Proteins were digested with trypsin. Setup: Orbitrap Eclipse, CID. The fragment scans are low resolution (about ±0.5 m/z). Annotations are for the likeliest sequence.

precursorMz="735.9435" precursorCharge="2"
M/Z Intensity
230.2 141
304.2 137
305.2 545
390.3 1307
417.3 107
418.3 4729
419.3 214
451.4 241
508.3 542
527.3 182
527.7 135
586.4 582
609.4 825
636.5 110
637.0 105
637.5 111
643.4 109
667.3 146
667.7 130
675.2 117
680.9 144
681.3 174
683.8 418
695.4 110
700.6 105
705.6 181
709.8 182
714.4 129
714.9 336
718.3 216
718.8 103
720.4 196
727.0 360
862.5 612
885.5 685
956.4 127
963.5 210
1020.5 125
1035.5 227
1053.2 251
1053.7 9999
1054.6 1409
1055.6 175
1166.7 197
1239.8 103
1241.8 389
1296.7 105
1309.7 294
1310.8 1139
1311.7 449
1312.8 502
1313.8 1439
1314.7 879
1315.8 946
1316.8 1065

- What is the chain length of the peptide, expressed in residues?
  Length: 8 residues.

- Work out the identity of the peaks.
  390.3 is a1; 418.3 is b1; 419.3 is b1 isotope; 451.4 is y1; 508.3 is y2; 586.4 is b3; 609.4 is y3; 727.0 is parent-H2O^2; 862.5 is b5; 885.5 is y5; 963.5 is b6; 1035.5 is y7-H2O; 1053.7 is y7; 1054.6 is y7 isotope

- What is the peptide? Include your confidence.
  [TMTpro]-LPAFETGK[TMTpro] (99%)

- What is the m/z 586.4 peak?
  The ion b3 accounts for m/z 586.4: the first 3 residues (LPA), charge 1+.